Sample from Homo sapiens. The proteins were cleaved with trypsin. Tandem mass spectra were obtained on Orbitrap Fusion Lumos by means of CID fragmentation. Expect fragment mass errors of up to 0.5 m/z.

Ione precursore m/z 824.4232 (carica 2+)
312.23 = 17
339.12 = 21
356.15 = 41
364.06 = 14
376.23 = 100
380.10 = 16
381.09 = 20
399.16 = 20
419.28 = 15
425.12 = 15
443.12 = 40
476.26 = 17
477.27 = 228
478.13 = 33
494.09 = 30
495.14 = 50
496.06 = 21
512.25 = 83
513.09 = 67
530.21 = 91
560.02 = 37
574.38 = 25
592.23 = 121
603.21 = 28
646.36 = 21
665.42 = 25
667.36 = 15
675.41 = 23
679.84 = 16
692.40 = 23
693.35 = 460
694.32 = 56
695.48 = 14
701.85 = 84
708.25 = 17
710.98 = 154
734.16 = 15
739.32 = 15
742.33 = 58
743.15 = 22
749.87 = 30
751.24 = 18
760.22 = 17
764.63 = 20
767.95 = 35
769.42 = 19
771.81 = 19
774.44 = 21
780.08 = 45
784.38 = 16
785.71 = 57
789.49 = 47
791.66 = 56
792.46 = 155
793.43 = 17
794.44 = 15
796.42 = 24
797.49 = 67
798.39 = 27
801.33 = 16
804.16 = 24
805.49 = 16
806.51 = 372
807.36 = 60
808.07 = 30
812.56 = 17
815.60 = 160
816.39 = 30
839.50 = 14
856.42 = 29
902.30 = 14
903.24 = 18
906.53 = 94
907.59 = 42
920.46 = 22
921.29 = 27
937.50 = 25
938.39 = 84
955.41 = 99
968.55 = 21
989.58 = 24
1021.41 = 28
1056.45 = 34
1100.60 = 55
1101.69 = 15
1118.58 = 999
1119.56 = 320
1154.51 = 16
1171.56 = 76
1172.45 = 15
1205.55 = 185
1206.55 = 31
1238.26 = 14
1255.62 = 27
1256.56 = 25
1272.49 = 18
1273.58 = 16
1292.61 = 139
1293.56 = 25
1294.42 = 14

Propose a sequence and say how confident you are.
LNQSSPDNVTDTK[TMT6plex]
Assignment confidence: 99%

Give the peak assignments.
y8 (1118.58), y4 (693.35), y8 isotope (1119.56), y2 (477.27), y9 (1205.55), precursor-H2O++ (815.60), y5 (792.46), y11++ (710.98), y10 (1292.61), y3 (592.23), y1 (376.23), b9 (955.41), y6 (906.53), b5 (530.21), y11-H2O++ (701.85), b9-NH3 (938.39), b5-H2O (512.25), b11 (1171.56), b7 (742.33), y4 isotope (694.32), y8-H2O (1100.60), y6 isotope (907.59), b3 (356.15), b4 (443.12), y12++ (767.95), b10 (1056.45), y2 isotope (478.13), y9 isotope (1206.55), b8 (856.42), y7 (1021.41), y10 isotope (1293.56), y3-H2O (574.38), y4-H2O (675.41), b7 isotope (743.15), b3-NH3 (339.12), y5-H2O (774.44), y5 isotope (793.43), y8-H2O isotope (1101.69), b11 isotope (1172.45)

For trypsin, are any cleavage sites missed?
No, none.

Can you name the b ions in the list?
b3, b4, b5, b7, b8, b9, b10 and b11.